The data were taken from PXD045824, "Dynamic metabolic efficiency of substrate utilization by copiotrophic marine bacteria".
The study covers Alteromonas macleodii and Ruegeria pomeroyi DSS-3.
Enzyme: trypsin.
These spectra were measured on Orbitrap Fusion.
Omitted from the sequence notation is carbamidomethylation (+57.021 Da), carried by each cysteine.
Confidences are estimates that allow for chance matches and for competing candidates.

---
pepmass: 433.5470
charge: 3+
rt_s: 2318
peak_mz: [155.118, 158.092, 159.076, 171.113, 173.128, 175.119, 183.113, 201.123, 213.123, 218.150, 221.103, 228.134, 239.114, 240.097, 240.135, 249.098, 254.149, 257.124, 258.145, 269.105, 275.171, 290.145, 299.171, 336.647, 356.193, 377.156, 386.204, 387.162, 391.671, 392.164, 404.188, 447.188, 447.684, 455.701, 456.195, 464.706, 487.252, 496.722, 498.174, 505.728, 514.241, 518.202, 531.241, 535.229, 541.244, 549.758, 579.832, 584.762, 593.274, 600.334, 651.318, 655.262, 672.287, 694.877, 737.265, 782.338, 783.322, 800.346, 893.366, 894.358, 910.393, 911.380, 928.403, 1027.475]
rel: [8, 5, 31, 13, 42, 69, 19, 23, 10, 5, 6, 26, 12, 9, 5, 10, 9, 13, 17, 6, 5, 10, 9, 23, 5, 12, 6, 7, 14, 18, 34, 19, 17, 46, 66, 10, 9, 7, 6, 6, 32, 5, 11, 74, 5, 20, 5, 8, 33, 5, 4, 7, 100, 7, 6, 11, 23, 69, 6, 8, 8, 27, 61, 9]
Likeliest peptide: LSAVQQHMNDR (99%)
Mods: none; Elemental formula: C52H87N19O18S; Monoisotopic mass: 1297.6197 Da; Error: -0.4 ppm; Matched intensity: 85%; Backbone bonds with an ion: 10 of 10; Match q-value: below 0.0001; From protein: DNA recombination protein RmuC homolog (SPO3361, Q5LN51); Measured neutral mass: 1297.619 Da; Order not fixed by the main ion series: none
Annotated peaks: y1-NH3 158.092, SA internal 159.076, AV internal 171.113, a2 173.128, y1 175.119, b2-H2O 183.113, b2 201.123, VQ internal 228.134, SAV-H2O internal 240.135, b3-H2O 254.149, QQ internal 257.124, SAV internal 258.145, HM internal 269.105, y2 290.145, AVQ internal 299.171, y5++ 336.647, VQQ internal 356.193, SAVQ internal 386.204, y3-NH3 387.162, y6-H2O++ 391.671, y6-NH3++ 392.164, y3 404.188, y7-H2O++ 455.701, y7-NH3++ 456.195, y7++ 464.706, HMND internal 498.174, y8-NH3++ 505.728, y8++ 514.241, y4-NH3 518.202, y4 535.229, y9-NH3++ 541.244, y9++ 549.758, y10-NH3++ 584.762, y10++ 593.274, y5-NH3 655.262, y5 672.287, y6-H2O 782.338, y6-NH3 783.322, y6 800.346, y7-H2O 910.393, y7-NH3 911.380, y7 928.403, y8 1027.475